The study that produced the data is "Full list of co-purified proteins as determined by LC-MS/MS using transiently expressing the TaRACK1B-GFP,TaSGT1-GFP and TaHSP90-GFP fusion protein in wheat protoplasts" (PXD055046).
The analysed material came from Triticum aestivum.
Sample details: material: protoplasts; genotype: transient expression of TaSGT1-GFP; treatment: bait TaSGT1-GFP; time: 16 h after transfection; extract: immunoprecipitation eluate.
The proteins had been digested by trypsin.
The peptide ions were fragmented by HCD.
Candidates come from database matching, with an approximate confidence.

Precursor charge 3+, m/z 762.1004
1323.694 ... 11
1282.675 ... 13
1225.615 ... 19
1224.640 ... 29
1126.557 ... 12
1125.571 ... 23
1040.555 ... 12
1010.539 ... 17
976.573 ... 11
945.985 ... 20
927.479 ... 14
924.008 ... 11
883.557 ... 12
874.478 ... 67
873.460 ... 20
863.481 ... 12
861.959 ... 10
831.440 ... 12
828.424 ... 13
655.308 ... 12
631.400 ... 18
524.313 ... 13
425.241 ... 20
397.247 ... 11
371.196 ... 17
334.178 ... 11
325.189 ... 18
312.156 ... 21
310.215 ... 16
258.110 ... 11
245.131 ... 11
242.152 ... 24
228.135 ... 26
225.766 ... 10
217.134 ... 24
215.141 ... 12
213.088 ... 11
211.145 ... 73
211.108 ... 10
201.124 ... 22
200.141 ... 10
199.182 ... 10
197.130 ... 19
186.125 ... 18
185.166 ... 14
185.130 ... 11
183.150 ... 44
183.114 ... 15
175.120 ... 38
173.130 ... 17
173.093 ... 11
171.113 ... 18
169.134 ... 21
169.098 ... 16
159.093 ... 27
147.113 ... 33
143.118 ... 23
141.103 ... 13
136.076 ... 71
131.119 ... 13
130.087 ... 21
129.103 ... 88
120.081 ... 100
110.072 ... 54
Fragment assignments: y1 +R at 175.120 | y9 at 1010.539 | y10 +D at 1125.571 | y11 +V at 1224.640 | y16(2+) at 874.478 | y17(2+) +V at 924.008 | b2 +IN at 228.135 | b3 +P at 325.189 | b16(2+) at 863.481 | b2-17 at 211.108 | a2 at 200.141 | PLV internal at 310.215 | PVD internal at 312.156 | PVDL internal at 425.241 | PVDLV internal at 524.313 | immonium H at 110.072
First choice: INPLVPVDLVVDHSVQVDVAR, probability 90%
Mods: none | Mass error: +9.0 ppm | Intensity explained: 27% | Cleavages seen: 9 of 20 | Observed mass: 2283.279 Da | Residues whose order the peaks leave open: I1-N2, P6-V10, H13-Q16, V17-A20